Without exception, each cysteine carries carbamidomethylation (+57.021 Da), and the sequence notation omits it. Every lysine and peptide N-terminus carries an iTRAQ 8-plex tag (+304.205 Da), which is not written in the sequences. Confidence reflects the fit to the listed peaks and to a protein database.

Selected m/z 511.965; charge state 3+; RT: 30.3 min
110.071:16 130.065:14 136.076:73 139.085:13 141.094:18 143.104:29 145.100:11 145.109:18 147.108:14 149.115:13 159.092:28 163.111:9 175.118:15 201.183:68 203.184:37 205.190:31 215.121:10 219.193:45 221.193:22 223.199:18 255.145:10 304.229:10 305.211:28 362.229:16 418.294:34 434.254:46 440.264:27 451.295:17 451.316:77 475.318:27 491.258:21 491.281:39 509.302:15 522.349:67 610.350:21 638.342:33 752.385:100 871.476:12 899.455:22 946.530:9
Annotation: y(1) +K (451.316), y(2) +A (522.349), b(1) +E (434.254), b(2) +G (491.281), b(3) +F (638.342), b(4) +N (752.385), b(5) +F (899.455), y(5)-NH3^2 (440.264), a(3) (610.350), whole tag (305.211)
Peptide call: EGFNFLAK 0.99
Intensity explained: 41%; Bond coverage: 7 of 7; Observed mass: 1532.873 Da; Order taken from the database: none

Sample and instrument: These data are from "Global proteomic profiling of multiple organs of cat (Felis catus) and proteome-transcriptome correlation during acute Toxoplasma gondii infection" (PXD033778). Sample from Felis catus. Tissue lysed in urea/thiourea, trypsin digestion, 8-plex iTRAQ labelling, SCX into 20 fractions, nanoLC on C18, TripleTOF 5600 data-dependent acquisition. Conditions of this sample: time: 7 days post-infection. The sample was digested using trypsin. Instrument of acquisition: TripleTOF 5600.